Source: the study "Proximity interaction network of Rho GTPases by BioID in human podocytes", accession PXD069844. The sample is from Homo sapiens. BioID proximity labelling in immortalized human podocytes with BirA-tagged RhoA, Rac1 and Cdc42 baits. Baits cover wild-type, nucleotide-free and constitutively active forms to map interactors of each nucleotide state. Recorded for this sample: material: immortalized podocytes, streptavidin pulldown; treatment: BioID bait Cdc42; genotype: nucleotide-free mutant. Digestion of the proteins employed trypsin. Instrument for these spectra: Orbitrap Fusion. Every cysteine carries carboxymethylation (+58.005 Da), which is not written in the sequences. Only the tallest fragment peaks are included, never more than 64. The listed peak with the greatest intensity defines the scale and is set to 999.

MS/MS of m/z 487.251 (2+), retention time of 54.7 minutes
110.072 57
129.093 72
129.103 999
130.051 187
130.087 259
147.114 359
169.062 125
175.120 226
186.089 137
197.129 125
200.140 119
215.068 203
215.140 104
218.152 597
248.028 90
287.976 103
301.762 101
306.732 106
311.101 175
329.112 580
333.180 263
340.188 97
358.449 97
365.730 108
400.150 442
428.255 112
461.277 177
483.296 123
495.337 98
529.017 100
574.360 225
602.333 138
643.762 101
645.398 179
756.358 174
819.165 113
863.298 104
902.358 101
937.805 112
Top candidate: (fo)-GENALKDAK, very likely, 90%
Mods: formylation on the N-terminus
Chemical formula: C40H68N12O16
Calculated mass: 972.4876 Da
Matched intensity: 66%
Protein: Keratin, type II cytoskeletal 1 (KRT1, P04264)
Stretches of unproven order: G1-E2
Peak labels: 147.114: y(1), 218.152: y(2), 333.180: y(3), 461.277: y(4), 574.360: y(5), 645.398: y(6), 215.068: b(2), 329.112: b(3), 400.150: b(4), 756.358: b(7), 129.103: y(1)-H2O, 130.087: y(1)-NH3, 200.140: y(2)-H2O, 311.101: b(3)-H2O, 186.089: internal NA, 428.255: internal ALKD